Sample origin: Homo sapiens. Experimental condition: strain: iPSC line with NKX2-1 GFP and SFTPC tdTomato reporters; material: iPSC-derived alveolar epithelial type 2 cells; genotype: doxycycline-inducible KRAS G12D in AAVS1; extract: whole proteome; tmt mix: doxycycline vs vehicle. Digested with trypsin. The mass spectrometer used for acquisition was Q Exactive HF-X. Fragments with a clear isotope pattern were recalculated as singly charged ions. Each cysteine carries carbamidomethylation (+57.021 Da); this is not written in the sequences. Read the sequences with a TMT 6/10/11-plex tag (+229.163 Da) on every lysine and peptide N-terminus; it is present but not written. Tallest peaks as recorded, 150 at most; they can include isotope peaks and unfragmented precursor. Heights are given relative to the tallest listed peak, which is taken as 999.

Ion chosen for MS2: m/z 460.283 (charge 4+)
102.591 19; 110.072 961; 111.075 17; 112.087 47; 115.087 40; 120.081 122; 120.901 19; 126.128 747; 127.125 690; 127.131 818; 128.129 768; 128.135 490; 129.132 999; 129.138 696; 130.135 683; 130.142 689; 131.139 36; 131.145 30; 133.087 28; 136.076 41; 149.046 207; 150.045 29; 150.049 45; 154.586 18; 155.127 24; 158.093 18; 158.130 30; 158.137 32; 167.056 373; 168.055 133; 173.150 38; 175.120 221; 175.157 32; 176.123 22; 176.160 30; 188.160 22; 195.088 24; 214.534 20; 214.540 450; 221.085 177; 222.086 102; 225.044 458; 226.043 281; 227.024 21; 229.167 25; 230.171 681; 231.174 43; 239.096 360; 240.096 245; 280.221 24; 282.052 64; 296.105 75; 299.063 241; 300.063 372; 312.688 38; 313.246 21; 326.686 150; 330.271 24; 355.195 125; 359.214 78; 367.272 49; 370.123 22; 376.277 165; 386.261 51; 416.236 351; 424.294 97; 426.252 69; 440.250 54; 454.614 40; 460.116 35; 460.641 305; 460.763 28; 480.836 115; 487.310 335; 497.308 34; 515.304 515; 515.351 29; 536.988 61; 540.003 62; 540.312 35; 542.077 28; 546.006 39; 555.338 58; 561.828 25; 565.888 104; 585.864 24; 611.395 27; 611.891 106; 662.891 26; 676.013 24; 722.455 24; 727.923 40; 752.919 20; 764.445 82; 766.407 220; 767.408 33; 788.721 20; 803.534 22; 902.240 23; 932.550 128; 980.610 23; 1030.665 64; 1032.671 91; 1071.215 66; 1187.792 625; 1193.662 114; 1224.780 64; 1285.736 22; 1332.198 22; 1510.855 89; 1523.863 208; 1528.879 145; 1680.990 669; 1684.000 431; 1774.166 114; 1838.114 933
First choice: EKESFNLKR
Confidence in the match: 90%
Modifications: only the fixed ones
Elemental formula: C74[13C]12H143N18[15N]3O22
Theoretical neutral mass: 1837.1030 Da
Backbone bonds with an ion: 7 of 8
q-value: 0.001
Protein: E3 ubiquitin-protein ligase BRE1B (RNF40, O75150)
Position in protein: 899-907
Measured neutral mass: 1837.103 Da
Labelled peaks: imm R-NH3 112.087 | imm F 120.081 | reporter 126.128 | reporter 127.125 | reporter 127.131 | reporter 128.129 | reporter 128.135 | reporter 129.132 | reporter 129.138 | reporter 130.135 | reporter 130.142 | reporter 131.139 | reporter 131.145 | y(1)-NH3 158.093 | y(1) 175.120 | y(1) M+1 176.123 | intact tag 230.171 | intact tag M+1 231.174 | b(1) 359.214 | y(6)(2+) 497.308 | y(2)-NH3 515.351 | b(5)(2+) 540.312 | b(8)(3+) 555.338 | y(7)(2+) 561.828 | b(4) 932.550 | b(6) 1193.662 | prec 1838.114